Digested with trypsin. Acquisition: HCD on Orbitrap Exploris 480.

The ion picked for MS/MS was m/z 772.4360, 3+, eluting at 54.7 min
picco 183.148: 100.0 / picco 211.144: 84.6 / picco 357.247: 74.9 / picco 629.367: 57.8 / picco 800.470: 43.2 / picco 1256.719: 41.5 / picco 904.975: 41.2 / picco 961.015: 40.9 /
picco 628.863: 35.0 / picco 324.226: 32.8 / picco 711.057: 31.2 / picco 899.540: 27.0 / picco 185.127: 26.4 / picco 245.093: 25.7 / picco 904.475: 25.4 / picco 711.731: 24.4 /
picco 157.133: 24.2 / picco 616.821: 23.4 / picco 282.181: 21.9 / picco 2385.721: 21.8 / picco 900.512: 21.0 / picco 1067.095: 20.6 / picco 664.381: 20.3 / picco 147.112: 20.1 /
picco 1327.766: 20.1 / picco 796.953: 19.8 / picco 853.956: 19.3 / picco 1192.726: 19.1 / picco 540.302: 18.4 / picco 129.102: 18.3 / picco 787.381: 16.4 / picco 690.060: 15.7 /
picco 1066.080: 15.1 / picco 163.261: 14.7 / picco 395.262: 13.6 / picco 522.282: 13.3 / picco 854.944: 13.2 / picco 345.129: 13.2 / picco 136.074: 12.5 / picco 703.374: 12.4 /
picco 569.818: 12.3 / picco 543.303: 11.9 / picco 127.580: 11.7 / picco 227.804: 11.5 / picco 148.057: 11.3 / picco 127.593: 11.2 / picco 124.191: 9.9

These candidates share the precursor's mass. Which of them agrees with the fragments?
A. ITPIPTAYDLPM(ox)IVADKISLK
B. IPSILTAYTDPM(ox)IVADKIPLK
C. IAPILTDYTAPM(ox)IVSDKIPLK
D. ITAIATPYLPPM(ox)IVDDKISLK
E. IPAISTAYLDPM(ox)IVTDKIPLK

C

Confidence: 99%
Peak labels:
ion	m/z
y1-H2O	129.102
immonium Y	136.074
y1	147.112
a2	157.133
b2	185.127
b3	282.181
internal-PIL	324.226
y3	357.247
b4	395.262
internal-PILTD	540.302
y11 2+	628.863
y12 2+	664.381
y19 3+	711.057
y15 2+	853.956
y16 2+	904.475
y16 2+ isotope	904.975
y17 2+	961.015
y19 2+	1066.080
y11-CH4SO	1192.726
y11	1256.719
y12	1327.766